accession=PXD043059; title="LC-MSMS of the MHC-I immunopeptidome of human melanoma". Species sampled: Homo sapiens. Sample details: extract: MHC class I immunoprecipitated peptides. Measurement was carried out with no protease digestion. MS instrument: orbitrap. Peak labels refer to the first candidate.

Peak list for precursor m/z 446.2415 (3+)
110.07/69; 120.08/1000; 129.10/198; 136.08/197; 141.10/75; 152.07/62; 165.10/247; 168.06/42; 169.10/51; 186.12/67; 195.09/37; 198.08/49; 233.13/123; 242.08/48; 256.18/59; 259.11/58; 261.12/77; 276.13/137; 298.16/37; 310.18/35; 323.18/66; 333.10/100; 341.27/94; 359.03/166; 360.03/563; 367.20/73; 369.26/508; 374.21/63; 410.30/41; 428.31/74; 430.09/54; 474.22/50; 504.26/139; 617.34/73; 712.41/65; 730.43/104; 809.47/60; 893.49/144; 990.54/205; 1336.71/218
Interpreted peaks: {"310.18": "y2", "367.20": "y3", "504.26": "y4", "617.34": "y5", "730.43": "y6", "893.49": "y7", "990.54": "y8", "276.13": "b2", "259.11": "b2-NH3", "1336.71": "precursor", "141.10": "internal AP-CO", "169.10": "internal AP", "186.12": "internal GK", "195.09": "internal HG", "233.13": "internal PY-CO", "261.12": "internal PY", "323.18": "internal HGK", "374.21": "internal PYL", "110.07": "imm H", "120.08": "imm F", "136.08": "imm Y"}
Rank 1: FQAPYLLHGKY
Match probability: 99%
Not ruled out: none found
Chemical formula: C66H93N15O15
Monoisotopic mass: 1335.6976 Da
Mass error: +3.8 ppm
Share of listed intensity explained: 54%
Backbone bonds with an ion: 8 of 10
Organism: Homo sapiens
Neutral mass: 1335.703 Da